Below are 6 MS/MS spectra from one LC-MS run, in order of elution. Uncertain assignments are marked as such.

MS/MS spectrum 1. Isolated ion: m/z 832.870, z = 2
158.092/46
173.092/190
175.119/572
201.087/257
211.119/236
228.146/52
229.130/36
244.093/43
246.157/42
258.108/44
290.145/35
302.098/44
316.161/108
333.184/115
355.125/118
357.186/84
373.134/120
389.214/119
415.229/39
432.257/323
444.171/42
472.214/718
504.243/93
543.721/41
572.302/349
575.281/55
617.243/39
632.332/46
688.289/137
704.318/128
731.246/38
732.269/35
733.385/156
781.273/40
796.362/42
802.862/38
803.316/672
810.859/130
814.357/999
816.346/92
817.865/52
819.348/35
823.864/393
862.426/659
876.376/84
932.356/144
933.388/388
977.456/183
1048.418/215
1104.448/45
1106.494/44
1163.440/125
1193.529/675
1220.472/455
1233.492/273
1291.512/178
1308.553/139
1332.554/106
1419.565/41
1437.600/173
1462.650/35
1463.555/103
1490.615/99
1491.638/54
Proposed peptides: unassigned
Some peaks fit a peptide that may have been co-isolated: AEGDAGDDGGDEADVDR, 2+, precursor 832.32. Ions: y1 175.119, b2 201.087, b3 258.108, y2 290.145, b4 373.134, y3 389.214, b5 444.171, y4 504.243, y5 575.281, y6 704.318, b8 731.246, y7 819.348, y9 933.388, y10 1048.418, y11 1163.440, y12 1220.472, y15 1463.555

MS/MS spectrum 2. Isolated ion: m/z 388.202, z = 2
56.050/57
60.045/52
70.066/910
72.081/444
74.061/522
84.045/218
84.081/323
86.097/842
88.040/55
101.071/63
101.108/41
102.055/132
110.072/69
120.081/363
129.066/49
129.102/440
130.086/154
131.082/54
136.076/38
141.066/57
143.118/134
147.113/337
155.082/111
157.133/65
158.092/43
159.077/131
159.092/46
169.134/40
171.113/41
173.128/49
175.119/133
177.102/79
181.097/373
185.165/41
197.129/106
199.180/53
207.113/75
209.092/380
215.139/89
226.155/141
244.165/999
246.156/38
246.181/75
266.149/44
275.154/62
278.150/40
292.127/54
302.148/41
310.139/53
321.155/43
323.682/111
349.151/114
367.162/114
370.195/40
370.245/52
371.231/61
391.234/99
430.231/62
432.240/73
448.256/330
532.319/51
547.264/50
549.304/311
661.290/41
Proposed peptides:
1. EPTGFPK (confident)
Peak labels:
244.165  y2
70.066  P immonium
74.061  T immonium
129.102  y1-H2O
209.092  b2-H2O
120.081  F immonium
147.113  y1
448.256  y4
84.081  K-NH3 immonium
549.304  y5
84.045  E-H2O immonium
130.086  y1-NH3
226.155  y2-H2O
102.055  a1
159.077  internal-TG
367.162  b4-H2O
323.682  y6++
391.234  y3
275.154  y5++
141.066  internal-TG-H2O
131.082  internal-TG-CO
310.139  b3-H2O
266.149  y5-H2O++
302.148  internal-GFP
101.108  K immonium

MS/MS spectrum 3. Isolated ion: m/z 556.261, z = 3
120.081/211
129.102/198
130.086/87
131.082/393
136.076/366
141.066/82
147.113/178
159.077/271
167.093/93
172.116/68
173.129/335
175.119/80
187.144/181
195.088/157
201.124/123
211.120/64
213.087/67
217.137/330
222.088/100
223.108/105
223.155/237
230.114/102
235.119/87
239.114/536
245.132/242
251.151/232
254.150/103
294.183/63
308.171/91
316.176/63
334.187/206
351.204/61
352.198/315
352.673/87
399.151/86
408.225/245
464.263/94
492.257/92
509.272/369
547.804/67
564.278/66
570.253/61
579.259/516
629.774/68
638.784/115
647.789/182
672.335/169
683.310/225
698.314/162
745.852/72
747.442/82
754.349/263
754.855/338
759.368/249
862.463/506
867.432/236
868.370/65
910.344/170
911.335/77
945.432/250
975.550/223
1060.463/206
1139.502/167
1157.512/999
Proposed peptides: unassigned

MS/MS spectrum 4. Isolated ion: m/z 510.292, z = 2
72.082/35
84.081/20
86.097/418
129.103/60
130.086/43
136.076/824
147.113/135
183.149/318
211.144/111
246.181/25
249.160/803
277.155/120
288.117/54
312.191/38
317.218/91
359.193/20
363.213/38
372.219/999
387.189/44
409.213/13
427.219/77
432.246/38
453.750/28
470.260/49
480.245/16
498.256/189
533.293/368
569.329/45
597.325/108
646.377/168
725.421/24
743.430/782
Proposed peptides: none found

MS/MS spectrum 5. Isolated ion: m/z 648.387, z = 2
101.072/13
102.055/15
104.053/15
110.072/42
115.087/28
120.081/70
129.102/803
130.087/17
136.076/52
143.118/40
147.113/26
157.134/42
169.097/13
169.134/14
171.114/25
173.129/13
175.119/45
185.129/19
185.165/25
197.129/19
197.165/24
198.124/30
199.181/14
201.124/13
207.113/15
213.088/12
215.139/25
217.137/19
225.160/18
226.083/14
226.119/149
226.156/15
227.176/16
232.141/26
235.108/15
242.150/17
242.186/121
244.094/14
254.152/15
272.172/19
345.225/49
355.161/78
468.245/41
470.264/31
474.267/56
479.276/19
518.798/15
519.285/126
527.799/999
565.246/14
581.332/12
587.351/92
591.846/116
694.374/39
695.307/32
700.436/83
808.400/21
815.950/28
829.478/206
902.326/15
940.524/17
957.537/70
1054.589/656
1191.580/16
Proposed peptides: no confident match

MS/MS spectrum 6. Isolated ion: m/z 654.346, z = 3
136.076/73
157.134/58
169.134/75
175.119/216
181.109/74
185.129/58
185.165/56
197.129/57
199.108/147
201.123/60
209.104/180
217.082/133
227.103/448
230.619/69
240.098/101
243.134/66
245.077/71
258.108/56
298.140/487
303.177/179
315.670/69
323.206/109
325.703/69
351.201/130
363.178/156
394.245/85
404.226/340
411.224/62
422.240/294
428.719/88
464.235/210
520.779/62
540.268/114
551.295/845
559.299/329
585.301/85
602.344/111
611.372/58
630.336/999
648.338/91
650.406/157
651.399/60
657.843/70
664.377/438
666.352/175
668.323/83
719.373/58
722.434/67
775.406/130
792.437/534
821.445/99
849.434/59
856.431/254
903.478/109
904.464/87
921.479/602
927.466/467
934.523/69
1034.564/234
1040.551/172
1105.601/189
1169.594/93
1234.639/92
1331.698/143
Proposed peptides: unknown

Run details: Sample species: Methylocystis hydrogenophila. The sample: strain: SC2; material: cells. For digestion, trypsin was used. Instrument | Q Exactive.